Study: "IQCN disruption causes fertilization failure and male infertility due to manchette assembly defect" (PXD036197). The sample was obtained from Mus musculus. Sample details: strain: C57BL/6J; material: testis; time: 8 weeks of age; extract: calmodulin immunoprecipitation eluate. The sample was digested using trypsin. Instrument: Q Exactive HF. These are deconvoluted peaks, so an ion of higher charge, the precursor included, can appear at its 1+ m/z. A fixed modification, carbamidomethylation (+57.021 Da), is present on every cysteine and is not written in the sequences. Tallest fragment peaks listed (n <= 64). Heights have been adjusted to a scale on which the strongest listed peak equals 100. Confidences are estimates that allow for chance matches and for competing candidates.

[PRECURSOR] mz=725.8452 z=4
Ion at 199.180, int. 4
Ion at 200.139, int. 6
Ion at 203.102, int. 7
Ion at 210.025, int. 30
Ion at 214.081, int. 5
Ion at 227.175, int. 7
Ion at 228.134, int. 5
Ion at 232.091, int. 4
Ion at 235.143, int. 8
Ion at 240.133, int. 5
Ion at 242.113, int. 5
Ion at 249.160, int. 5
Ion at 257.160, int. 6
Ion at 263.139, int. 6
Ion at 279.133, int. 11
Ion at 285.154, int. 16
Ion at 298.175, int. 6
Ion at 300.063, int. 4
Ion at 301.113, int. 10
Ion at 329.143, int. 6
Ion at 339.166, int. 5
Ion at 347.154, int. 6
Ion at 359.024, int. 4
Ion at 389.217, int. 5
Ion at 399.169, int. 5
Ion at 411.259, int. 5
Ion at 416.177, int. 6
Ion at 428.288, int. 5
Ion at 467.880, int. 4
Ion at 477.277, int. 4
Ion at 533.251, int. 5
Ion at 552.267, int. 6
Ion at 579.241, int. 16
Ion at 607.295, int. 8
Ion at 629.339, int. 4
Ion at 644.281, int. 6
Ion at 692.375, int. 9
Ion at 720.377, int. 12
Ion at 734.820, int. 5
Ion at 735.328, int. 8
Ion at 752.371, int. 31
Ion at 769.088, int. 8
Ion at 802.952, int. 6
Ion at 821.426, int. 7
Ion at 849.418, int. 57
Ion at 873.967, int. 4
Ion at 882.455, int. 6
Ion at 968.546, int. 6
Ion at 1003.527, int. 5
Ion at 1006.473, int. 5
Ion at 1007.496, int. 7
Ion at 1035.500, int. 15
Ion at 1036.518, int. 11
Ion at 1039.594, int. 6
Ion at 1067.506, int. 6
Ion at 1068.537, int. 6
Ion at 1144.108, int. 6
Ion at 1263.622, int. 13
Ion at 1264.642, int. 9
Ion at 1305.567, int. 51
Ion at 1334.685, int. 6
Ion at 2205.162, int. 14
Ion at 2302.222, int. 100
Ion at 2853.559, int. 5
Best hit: [Gln->pyro-Glu]-QRPGQGLEWIGNIYPSDSETHYNQK, probability 90%
Modifications: cyclisation to pyroglutamate on the N-terminus; Calculated mass: 2899.3525 Da; Precursor mass error: -0.3 ppm; Bond coverage: 7 of 24; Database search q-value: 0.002; Neutral mass: 2899.352 Da
Peak annotations:
  257.160 y2-H2O
  285.154 internal-IGN
  389.217 y3
  533.251 b5-NH3
  607.295 b6
  644.281 y11-H2O++
  720.377 b7
  734.820 y12++
  735.328 y12++ isotope
  821.426 a8
  849.418 b8
  1035.500 b9
  1305.567 y11